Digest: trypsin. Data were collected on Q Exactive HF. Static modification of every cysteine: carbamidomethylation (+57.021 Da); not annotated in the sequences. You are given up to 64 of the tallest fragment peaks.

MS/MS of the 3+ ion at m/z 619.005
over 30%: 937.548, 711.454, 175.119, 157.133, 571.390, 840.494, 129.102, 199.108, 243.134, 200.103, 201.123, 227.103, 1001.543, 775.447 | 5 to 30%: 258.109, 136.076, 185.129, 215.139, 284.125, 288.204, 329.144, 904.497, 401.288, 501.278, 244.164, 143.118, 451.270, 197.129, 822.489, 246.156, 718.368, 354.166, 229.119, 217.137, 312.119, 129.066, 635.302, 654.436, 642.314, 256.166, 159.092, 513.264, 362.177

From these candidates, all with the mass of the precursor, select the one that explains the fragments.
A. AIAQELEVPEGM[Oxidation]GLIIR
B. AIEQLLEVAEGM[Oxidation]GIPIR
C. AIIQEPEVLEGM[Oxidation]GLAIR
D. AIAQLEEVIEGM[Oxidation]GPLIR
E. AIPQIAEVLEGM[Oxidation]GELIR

Chosen: A (AIAQELEVPEGM[Oxidation]GLIIR). Match counts for b and y ions: 11 for A, 3 for B, 3 for C, 7 for D and 4 for E.

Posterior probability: 0.99
Ions assigned: y1 = 175.12, y2 = 288.20, y3 = 401.29, y5 = 571.39, y7 = 775.45, y8 = 904.50, y9 = 1001.54, y9 2+ = 501.28, b2 = 185.13, b3 = 256.17, b5 = 513.26, y7-CH4SO = 711.45, y8-CH4SO = 840.49, y9-CH4SO = 937.55, a2 = 157.13, int. PEG = 284.13, int. AQE = 329.14